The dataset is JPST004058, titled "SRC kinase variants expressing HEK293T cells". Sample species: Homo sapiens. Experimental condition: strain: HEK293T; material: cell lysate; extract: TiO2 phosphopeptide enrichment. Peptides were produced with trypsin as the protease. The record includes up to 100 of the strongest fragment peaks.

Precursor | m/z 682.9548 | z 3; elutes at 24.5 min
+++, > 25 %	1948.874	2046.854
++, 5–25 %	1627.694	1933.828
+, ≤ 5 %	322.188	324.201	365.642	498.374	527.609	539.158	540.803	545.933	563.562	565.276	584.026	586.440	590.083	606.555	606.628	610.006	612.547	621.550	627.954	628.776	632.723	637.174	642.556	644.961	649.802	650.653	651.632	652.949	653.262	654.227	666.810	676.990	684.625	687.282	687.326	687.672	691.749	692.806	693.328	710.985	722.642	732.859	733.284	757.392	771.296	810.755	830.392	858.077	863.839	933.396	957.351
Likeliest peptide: S[+79.9663]DEFRPQNYHQQDFR - 90%
PTMs: phosphorylation on S1 | Molecular formula: C85H120N27O31P | Calculated mass: 2045.8381 Da | Explained intensity: 52% | Cleavages seen: 6 of 14 | Residues the ladder does not order: S1-E3, F4-R5, P6-Y9, Q12-D13, F14-R15
Explained peaks: 2046.854 p, 1627.694 b13-H3PO4, 322.188 y2, 692.806 b11-H3PO4(2+), 565.276 y4, 693.328 y5, 830.392 y6, 545.933 y12(3+), 666.810 y10(2+), 733.284 b11-NH3(2+), 628.776 b10-H3PO4(2+)